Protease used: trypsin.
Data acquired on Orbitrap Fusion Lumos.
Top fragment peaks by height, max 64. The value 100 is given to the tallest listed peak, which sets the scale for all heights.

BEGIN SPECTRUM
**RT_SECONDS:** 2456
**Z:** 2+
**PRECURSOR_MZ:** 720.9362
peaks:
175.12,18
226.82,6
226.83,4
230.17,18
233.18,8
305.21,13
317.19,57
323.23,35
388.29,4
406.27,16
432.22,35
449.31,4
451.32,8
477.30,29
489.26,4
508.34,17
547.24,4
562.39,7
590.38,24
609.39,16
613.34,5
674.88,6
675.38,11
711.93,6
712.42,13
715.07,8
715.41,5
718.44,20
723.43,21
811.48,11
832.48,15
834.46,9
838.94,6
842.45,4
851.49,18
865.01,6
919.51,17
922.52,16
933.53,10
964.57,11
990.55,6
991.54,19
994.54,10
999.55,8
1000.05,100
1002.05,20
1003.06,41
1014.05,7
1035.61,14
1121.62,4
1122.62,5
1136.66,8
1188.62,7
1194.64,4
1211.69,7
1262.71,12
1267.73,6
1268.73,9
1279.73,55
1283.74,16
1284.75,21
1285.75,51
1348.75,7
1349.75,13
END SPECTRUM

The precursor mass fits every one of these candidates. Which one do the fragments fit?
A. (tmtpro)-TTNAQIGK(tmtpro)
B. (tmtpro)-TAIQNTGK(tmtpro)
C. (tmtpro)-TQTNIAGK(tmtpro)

(B)

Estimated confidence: 99%
Ion assignments:
cleaved tag	305.21
b1	406.27
a2	449.31
y1	451.32
b2	477.30
y2	508.34
a3	562.39
b3	590.38
y3	609.39
precursor-H2O++	711.93
precursor-NH3++	712.42
b4	718.44
y4	723.43
b5	832.48
y5-NH3	834.46
y5	851.49
b6	933.53
y6	964.57
b7	990.55
y7	1035.61